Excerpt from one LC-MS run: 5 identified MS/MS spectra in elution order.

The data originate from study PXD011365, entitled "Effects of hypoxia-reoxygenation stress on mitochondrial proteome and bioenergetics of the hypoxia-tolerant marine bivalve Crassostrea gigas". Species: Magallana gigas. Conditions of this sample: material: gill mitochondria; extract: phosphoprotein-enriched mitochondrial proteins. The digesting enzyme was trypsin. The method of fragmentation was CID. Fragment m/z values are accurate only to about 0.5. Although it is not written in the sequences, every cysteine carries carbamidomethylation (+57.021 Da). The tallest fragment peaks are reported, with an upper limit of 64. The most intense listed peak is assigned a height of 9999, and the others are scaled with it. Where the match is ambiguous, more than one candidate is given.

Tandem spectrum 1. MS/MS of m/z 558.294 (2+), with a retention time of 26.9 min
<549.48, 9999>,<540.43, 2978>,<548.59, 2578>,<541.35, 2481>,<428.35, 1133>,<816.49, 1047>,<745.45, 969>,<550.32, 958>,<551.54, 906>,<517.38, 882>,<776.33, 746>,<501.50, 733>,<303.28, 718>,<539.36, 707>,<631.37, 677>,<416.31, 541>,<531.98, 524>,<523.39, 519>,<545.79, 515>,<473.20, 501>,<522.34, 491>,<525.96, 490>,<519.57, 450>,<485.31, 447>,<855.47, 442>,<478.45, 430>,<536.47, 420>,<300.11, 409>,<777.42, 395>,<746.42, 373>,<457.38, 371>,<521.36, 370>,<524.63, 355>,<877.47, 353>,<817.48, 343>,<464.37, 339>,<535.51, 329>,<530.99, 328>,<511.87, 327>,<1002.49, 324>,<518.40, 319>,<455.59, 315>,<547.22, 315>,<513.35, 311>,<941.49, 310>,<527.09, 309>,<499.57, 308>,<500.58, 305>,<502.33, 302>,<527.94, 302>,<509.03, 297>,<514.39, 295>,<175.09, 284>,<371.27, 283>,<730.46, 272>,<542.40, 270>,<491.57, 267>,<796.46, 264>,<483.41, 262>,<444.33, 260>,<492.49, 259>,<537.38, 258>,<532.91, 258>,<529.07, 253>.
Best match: LGEANNTIQR (prob. 99%)
Monoisotopic mass: 1114.5731 Da
Marked peaks:
<549.48, 9999> <precursor-H2O++>,<540.43, 2978> <n/a>,<548.59, 2578> <n/a>,<541.35, 2481> <n/a>,<428.35, 1133> <n/a>,<816.49, 1047> <y7>,<745.45, 969> <y6>,<550.32, 958> <n/a>,<551.54, 906> <n/a>,<517.38, 882> <y4>,<776.33, 746> <n/a>,<501.50, 733> <n/a>,<303.28, 718> <y2>,<539.36, 707> <n/a>,<631.37, 677> <y5>,<416.31, 541> <y3>,<531.98, 524> <n/a>,<523.39, 519> <n/a>,<545.79, 515> <n/a>,<473.20, 501> <n/a>,<522.34, 491> <n/a>,<525.96, 490> <n/a>,<519.57, 450> <n/a>,<485.31, 447> <b5>,<855.47, 442> <n/a>,<478.45, 430> <n/a>,<536.47, 420> <n/a>,<300.11, 409> <b3>,<777.42, 395> <n/a>,<746.42, 373> <y6 13C>,<457.38, 371> <n/a>,<521.36, 370> <n/a>,<524.63, 355> <n/a>,<877.47, 353> <n/a>,<817.48, 343> <y7 13C>,<464.37, 339> <n/a>,<535.51, 329> <n/a>,<530.99, 328> <n/a>,<511.87, 327> <n/a>,<1002.49, 324> <y9>,<518.40, 319> <y4 13C>,<455.59, 315> <n/a>,<547.22, 315> <n/a>,<513.35, 311> <n/a>,<941.49, 310> <b9>,<527.09, 309> <n/a>,<499.57, 308> <n/a>,<500.58, 305> <n/a>,<502.33, 302> <n/a>,<527.94, 302> <n/a>,<509.03, 297> <n/a>,<514.39, 295> <n/a>,<175.09, 284> <y1>,<371.27, 283> <b4>,<730.46, 272> <n/a>,<542.40, 270> <n/a>,<491.57, 267> <n/a>,<796.46, 264> <b8-NH3>,<483.41, 262> <n/a>,<444.33, 260> <n/a>,<492.49, 259> <n/a>,<537.38, 258> <n/a>,<532.91, 258> <n/a>,<529.07, 253> <n/a>.

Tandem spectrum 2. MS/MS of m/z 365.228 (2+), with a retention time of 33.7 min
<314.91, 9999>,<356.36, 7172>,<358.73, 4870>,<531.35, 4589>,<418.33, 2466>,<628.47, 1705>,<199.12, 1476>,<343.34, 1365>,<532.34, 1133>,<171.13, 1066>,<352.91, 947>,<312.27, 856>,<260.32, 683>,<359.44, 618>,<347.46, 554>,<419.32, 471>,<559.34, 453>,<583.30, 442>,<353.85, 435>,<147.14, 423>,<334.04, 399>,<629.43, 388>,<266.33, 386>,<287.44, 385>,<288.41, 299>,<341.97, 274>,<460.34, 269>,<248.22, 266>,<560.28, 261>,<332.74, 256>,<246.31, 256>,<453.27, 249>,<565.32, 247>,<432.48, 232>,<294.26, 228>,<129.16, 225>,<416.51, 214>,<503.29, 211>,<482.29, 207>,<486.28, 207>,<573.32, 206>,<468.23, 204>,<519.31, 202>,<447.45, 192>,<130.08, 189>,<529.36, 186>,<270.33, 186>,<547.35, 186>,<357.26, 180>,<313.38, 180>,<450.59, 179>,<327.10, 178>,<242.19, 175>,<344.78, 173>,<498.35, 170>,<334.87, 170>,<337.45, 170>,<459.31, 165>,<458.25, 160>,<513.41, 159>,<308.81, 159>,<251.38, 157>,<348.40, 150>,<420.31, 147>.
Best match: TPLGLTK (prob. 95%)
Monoisotopic mass: 728.4432 Da
Organism: Magallana gigas
Marked peaks:
<314.91, 9999> <y6++>,<356.36, 7172> <precursor-H2O++>,<358.73, 4870> <n/a>,<531.35, 4589> <y5>,<418.33, 2466> <y4>,<628.47, 1705> <y6>,<199.12, 1476> <b2>,<343.34, 1365> <y3-H2O>,<532.34, 1133> <y5 13C>,<171.13, 1066> <a2>,<352.91, 947> <n/a>,<312.27, 856> <b3>,<260.32, 683> <n/a>,<359.44, 618> <n/a>,<347.46, 554> <n/a>,<419.32, 471> <y4 13C>,<559.34, 453> <n/a>,<583.30, 442> <b6>,<353.85, 435> <n/a>,<147.14, 423> <y1>,<334.04, 399> <n/a>,<629.43, 388> <y6 13C>,<266.33, 386> <n/a>,<287.44, 385> <n/a>,<288.41, 299> <n/a>,<341.97, 274> <n/a>,<460.34, 269> <n/a>,<248.22, 266> <y2>,<560.28, 261> <n/a>,<332.74, 256> <n/a>,<246.31, 256> <n/a>,<453.27, 249> <n/a>,<565.32, 247> <b6-H2O>,<432.48, 232> <n/a>,<294.26, 228> <b3-H2O>,<129.16, 225> <y1-H2O>,<416.51, 214> <n/a>,<503.29, 211> <n/a>,<482.29, 207> <b5>,<486.28, 207> <n/a>,<573.32, 206> <n/a>,<468.23, 204> <n/a>,<519.31, 202> <n/a>,<447.45, 192> <n/a>,<130.08, 189> <n/a>,<529.36, 186> <n/a>,<270.33, 186> <n/a>,<547.35, 186> <n/a>,<357.26, 180> <n/a>,<313.38, 180> <n/a>,<450.59, 179> <n/a>,<327.10, 178> <n/a>,<242.19, 175> <n/a>,<344.78, 173> <n/a>,<498.35, 170> <n/a>,<334.87, 170> <n/a>,<337.45, 170> <n/a>,<459.31, 165> <n/a>,<458.25, 160> <n/a>,<513.41, 159> <n/a>,<308.81, 159> <n/a>,<251.38, 157> <n/a>,<348.40, 150> <n/a>,<420.31, 147> <n/a>.

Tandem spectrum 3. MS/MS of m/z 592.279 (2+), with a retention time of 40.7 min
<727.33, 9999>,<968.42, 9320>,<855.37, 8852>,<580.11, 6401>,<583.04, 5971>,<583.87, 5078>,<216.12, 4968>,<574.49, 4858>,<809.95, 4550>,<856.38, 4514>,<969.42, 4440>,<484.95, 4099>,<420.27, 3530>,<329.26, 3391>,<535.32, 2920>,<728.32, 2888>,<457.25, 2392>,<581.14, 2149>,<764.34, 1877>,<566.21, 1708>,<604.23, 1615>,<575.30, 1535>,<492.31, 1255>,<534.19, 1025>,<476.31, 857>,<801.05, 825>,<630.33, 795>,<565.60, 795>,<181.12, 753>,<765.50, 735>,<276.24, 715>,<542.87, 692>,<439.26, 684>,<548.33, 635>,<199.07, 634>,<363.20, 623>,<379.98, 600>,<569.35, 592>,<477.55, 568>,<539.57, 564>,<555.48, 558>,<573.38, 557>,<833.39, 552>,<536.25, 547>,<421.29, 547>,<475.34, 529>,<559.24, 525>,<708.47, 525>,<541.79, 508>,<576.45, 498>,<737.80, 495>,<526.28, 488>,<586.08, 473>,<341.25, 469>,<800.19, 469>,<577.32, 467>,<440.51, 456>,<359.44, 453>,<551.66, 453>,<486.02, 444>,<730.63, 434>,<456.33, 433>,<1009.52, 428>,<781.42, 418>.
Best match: SQIQFCGSTR (prob. 99%)
Monoisotopic mass: 1182.5452 Da
Marked peaks:
<727.33, 9999> <y6>,<968.42, 9320> <y8>,<855.37, 8852> <y7>,<580.11, 6401> <y5>,<583.04, 5971> <precursor-H2O++>,<583.87, 5078> <n/a>,<216.12, 4968> <b2>,<574.49, 4858> <n/a>,<809.95, 4550> <n/a>,<856.38, 4514> <y7 13C>,<969.42, 4440> <y8 13C>,<484.95, 4099> <y8++>,<420.27, 3530> <y4>,<329.26, 3391> <b3>,<535.32, 2920> <n/a>,<728.32, 2888> <y6 13C>,<457.25, 2392> <b4>,<581.14, 2149> <y5 13C>,<764.34, 1877> <b6>,<566.21, 1708> <n/a>,<604.23, 1615> <b5>,<575.30, 1535> <n/a>,<492.31, 1255> <n/a>,<534.19, 1025> <n/a>,<476.31, 857> <n/a>,<801.05, 825> <n/a>,<630.33, 795> <n/a>,<565.60, 795> <n/a>,<181.12, 753> <n/a>,<765.50, 735> <b6 13C>,<276.24, 715> <y2>,<542.87, 692> <n/a>,<439.26, 684> <b4-H2O>,<548.33, 635> <n/a>,<199.07, 634> <b2-NH3>,<363.20, 623> <y3>,<379.98, 600> <n/a>,<569.35, 592> <n/a>,<477.55, 568> <n/a>,<539.57, 564> <n/a>,<555.48, 558> <n/a>,<573.38, 557> <n/a>,<833.39, 552> <n/a>,<536.25, 547> <n/a>,<421.29, 547> <y4 13C>,<475.34, 529> <n/a>,<559.24, 525> <n/a>,<708.47, 525> <n/a>,<541.79, 508> <n/a>,<576.45, 498> <n/a>,<737.80, 495> <n/a>,<526.28, 488> <n/a>,<586.08, 473> <n/a>,<341.25, 469> <n/a>,<800.19, 469> <n/a>,<577.32, 467> <n/a>,<440.51, 456> <n/a>,<359.44, 453> <n/a>,<551.66, 453> <n/a>,<486.02, 444> <n/a>,<730.63, 434> <n/a>,<456.33, 433> <n/a>,<1009.52, 428> <b9>,<781.42, 418> <n/a>.

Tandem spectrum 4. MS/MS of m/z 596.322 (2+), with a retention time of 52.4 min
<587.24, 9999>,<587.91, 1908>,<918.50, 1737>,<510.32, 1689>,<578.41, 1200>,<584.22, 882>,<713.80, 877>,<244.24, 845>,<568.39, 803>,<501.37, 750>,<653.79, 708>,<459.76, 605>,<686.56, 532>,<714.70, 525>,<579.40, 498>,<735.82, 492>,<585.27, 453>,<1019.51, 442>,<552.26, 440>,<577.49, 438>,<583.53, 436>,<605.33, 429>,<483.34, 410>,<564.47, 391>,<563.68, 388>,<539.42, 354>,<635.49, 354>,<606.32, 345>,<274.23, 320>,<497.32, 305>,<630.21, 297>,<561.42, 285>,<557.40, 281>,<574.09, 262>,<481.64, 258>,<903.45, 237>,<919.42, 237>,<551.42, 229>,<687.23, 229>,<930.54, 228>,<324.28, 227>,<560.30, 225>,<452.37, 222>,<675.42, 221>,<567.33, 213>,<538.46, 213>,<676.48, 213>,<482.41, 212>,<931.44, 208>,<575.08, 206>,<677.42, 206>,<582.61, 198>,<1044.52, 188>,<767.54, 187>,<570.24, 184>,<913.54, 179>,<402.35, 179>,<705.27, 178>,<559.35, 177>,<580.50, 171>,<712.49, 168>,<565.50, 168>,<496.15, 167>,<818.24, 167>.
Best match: TATPSVFVAGNK (prob. 90%)
Monoisotopic mass: 1190.6295 Da
Marked peaks:
<587.24, 9999> <precursor-H2O++>,<587.91, 1908> <n/a>,<918.50, 1737> <y9>,<510.32, 1689> <y10++>,<578.41, 1200> <n/a>,<584.22, 882> <n/a>,<713.80, 877> <n/a>,<244.24, 845> <y2-NH3>,<568.39, 803> <n/a>,<501.37, 750> <n/a>,<653.79, 708> <n/a>,<459.76, 605> <n/a>,<686.56, 532> <n/a>,<714.70, 525> <n/a>,<579.40, 498> <n/a>,<735.82, 492> <n/a>,<585.27, 453> <n/a>,<1019.51, 442> <y10>,<552.26, 440> <n/a>,<577.49, 438> <n/a>,<583.53, 436> <n/a>,<605.33, 429> <n/a>,<483.34, 410> <n/a>,<564.47, 391> <n/a>,<563.68, 388> <n/a>,<539.42, 354> <b6-H2O>,<635.49, 354> <y6>,<606.32, 345> <n/a>,<274.23, 320> <b3>,<497.32, 305> <n/a>,<630.21, 297> <n/a>,<561.42, 285> <n/a>,<557.40, 281> <b6>,<574.09, 262> <n/a>,<481.64, 258> <n/a>,<903.45, 237> <n/a>,<919.42, 237> <y9 13C>,<551.42, 229> <n/a>,<687.23, 229> <n/a>,<930.54, 228> <n/a>,<324.28, 227> <n/a>,<560.30, 225> <n/a>,<452.37, 222> <n/a>,<675.42, 221> <n/a>,<567.33, 213> <n/a>,<538.46, 213> <n/a>,<676.48, 213> <n/a>,<482.41, 212> <n/a>,<931.44, 208> <n/a>,<575.08, 206> <n/a>,<677.42, 206> <n/a>,<582.61, 198> <n/a>,<1044.52, 188> <n/a>,<767.54, 187> <n/a>,<570.24, 184> <n/a>,<913.54, 179> <n/a>,<402.35, 179> <n/a>,<705.27, 178> <n/a>,<559.35, 177> <n/a>,<580.50, 171> <n/a>,<712.49, 168> <n/a>,<565.50, 168> <n/a>,<496.15, 167> <n/a>,<818.24, 167> <n/a>.

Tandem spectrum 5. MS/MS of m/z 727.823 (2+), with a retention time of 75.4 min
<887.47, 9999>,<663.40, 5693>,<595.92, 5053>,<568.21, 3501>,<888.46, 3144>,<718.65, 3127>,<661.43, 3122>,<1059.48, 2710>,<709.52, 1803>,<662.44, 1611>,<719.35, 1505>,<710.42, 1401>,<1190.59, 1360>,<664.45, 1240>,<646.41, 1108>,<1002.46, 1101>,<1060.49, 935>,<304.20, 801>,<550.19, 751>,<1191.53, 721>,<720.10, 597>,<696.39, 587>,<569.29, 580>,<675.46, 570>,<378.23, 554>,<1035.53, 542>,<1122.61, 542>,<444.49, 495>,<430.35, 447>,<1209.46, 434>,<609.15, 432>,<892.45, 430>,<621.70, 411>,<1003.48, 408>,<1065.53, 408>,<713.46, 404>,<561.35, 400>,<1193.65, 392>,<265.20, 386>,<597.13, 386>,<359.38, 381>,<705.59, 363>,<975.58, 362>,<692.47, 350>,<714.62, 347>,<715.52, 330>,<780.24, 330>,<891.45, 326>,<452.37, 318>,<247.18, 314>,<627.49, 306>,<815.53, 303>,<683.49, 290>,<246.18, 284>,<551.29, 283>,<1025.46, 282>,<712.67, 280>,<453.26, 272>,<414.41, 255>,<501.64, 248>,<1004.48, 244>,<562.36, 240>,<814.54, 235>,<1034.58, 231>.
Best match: YTMGDPDNMAIAR (prob. 99%)
Monoisotopic mass: 1453.6330 Da
Marked peaks:
<887.47, 9999> <y8>,<663.40, 5693> <n/a>,<595.92, 5053> <y11++>,<568.21, 3501> <b5>,<888.46, 3144> <y8 13C>,<718.65, 3127> <precursor-H2O++>,<661.43, 3122> <n/a>,<1059.48, 2710> <y10>,<709.52, 1803> <n/a>,<662.44, 1611> <n/a>,<719.35, 1505> <n/a>,<710.42, 1401> <n/a>,<1190.59, 1360> <y11>,<664.45, 1240> <n/a>,<646.41, 1108> <y12++>,<1002.46, 1101> <y9>,<1060.49, 935> <y10 13C>,<304.20, 801> <n/a>,<550.19, 751> <b5-H2O>,<1191.53, 721> <n/a>,<720.10, 597> <n/a>,<696.39, 587> <n/a>,<569.29, 580> <b5 13C>,<675.46, 570> <y6>,<378.23, 554> <b3-H2O>,<1035.53, 542> <n/a>,<1122.61, 542> <n/a>,<444.49, 495> <n/a>,<430.35, 447> <y4>,<1209.46, 434> <b11>,<609.15, 432> <n/a>,<892.45, 430> <n/a>,<621.70, 411> <n/a>,<1003.48, 408> <y9 13C>,<1065.53, 408> <n/a>,<713.46, 404> <n/a>,<561.35, 400> <y5>,<1193.65, 392> <n/a>,<265.20, 386> <b2>,<597.13, 386> <n/a>,<359.38, 381> <y3>,<705.59, 363> <n/a>,<975.58, 362> <n/a>,<692.47, 350> <n/a>,<714.62, 347> <n/a>,<715.52, 330> <n/a>,<780.24, 330> <b7>,<891.45, 326> <n/a>,<452.37, 318> <n/a>,<247.18, 314> <b2-H2O>,<627.49, 306> <n/a>,<815.53, 303> <n/a>,<683.49, 290> <n/a>,<246.18, 284> <y2>,<551.29, 283> <b5-H2O 13C>,<1025.46, 282> <b9>,<712.67, 280> <n/a>,<453.26, 272> <n/a>,<414.41, 255> <n/a>,<501.64, 248> <n/a>,<1004.48, 244> <n/a>,<562.36, 240> <n/a>,<814.54, 235> <n/a>,<1034.58, 231> <n/a>.